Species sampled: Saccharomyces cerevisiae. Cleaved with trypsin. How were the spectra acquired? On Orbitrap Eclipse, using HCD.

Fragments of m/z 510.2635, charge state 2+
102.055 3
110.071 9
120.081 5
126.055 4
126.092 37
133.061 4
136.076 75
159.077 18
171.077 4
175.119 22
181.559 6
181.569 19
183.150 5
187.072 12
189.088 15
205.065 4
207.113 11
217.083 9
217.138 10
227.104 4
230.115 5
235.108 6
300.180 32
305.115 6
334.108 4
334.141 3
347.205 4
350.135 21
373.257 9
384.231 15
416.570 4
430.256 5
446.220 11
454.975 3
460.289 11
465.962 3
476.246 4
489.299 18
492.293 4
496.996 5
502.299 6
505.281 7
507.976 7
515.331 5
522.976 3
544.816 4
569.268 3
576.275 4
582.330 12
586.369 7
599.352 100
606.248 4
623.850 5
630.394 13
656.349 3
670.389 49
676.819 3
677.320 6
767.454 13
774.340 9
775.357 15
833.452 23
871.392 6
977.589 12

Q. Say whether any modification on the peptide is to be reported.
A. No, none to report.

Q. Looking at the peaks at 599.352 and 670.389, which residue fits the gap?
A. Measured gap 71.037 versus residue mass 71.037: a match to alanine (A).

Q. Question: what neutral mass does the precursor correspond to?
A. Take the m/z, subtract 1.00728, multiply what remains by 2, and you get 1018.512 Da.

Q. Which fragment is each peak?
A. 102.06 E immonium, 136.08 Y immonium, 159.08 a2, 175.12 y1, 187.07 b2, 207.11 int(AY-CO), 227.10 int(PE), 235.11 int(AY), 300.18 y5^2+, 350.14 b3, 373.26 y3, 502.30 y4, 582.33 y5-NH3, 599.35 y5, 670.39 y6, 833.45 y7

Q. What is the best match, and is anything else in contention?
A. DAYAPEVVR
ID confidence: near certain, 99%

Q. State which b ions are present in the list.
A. b2 and b3.

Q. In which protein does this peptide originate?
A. Polynucleotide 5'-hydroxyl-kinase GRC3 (GRC3, Q07845), residues 412 to 420.

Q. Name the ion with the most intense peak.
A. Ion: y5. m/z: 599.352. Corresponds to the last 5 residues (PEVVR), charge 1+.